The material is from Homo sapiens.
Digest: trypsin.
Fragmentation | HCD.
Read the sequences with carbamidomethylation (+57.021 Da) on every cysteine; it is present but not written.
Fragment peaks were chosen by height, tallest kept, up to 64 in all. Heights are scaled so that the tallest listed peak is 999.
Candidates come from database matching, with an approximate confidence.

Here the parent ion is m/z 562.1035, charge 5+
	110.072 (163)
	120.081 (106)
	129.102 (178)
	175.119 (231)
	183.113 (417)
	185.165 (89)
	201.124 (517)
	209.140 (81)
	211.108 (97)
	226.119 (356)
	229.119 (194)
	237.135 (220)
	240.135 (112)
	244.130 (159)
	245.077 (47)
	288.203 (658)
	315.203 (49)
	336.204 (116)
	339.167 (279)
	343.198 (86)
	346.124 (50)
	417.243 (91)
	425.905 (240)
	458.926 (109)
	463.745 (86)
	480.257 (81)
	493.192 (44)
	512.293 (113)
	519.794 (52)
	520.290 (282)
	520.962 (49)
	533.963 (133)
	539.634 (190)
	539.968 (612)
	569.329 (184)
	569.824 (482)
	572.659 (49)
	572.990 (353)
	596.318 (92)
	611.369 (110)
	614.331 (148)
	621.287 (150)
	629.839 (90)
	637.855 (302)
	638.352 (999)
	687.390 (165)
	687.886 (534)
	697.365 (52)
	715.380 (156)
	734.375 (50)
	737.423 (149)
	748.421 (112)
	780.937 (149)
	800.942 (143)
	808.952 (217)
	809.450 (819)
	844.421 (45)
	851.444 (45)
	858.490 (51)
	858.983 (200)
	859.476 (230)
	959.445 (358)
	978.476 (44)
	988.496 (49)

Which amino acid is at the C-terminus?
R, arginine.

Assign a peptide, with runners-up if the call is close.
EVQKFTEDLVGSVVHVLSHRQ[Deamidated]ELR, near certain

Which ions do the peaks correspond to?
y10++ 638.352, y14++ 809.450, y2+ 288.203, y14+++ 539.968, y11++ 687.886, a2+ 201.124, y9++ 569.824, b8-H2O+ 959.445, internal VGS-H2O 226.119, y15+++ 572.990, y8++ 520.290, b3-H2O+ 339.167, y10+++ 425.905, y1+ 175.119, internal VH 237.135, y15++ 858.983, b2+ 229.119, immonium H 110.072, internal VGS 244.130, b6-H2O+ 715.380, y12++ 737.423, y13++ 780.937, b5-H2O+ 614.331, y14-NH3++ 800.942, internal VVH 336.204, y11+++ 458.926, immonium F 120.081, b2-H2O+ 211.108, y3+ 417.243, y10-NH3++ 629.839, internal VGSV 343.198, y7++ 463.745, internal VH-CO 209.140, internal TED 346.124, y13+++ 520.962, internal ED 245.077, b7-H2O+ 844.421, internal FTED 493.192

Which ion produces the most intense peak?
mz=638.352; ion=y10++; description=the last 10 residues (HVLSHRQELR), charge 2+